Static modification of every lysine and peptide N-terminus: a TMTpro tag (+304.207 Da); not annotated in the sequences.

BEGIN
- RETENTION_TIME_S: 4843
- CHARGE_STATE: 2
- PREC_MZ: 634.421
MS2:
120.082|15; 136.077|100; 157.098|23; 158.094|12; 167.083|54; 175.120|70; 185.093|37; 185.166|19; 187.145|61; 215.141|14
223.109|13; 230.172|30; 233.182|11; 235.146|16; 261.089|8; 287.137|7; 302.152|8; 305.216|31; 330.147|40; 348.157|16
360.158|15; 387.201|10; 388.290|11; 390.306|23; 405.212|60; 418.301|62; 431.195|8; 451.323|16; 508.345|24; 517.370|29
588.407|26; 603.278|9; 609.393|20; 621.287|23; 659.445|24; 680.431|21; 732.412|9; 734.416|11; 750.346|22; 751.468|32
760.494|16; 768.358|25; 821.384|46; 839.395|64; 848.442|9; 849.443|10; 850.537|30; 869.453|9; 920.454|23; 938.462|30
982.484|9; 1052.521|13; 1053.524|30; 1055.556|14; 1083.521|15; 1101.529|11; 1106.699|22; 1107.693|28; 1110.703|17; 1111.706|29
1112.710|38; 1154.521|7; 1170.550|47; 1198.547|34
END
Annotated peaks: 451.32 (y1 +K), 508.35 (y2 +G), 609.39 (y3 +T), 680.43 (y4 +A), 751.47 (y5 +A), 850.54 (y6 +V), 418.30 (b1 +L), 517.37 (b2 +V), 588.41 (b3 +A), 659.45 (b4 +A), 760.49 (b5 +T), 390.31 (a1), 305.22 (intact tag)
What it could be:
1. LVAATGK: secure
Elemental formula: C45[13C]14H104N10[15N]4O15 | Calculated mass: 1266.8157 Da | Intensity explained: 22% | Source protein: Peroxisomal 2,4-dienoyl-CoA reductase [(3E)-enoyl-CoA-producing] (Decr2, Q9WV68) | Location: 72-78 | Protein's organism: Mus musculus | Precursor neutral mass: 1266.827 Da | Order not shown by the fragments: none

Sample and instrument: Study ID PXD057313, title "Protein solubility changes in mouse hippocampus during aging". Source organism: Mus musculus. The sample: run type: fraction series; material: hippocampus; fraction: 14. Protein digestion was performed with trypsin. The instrument in this experiment was Orbitrap Exploris 480; ions were fragmented by HCD.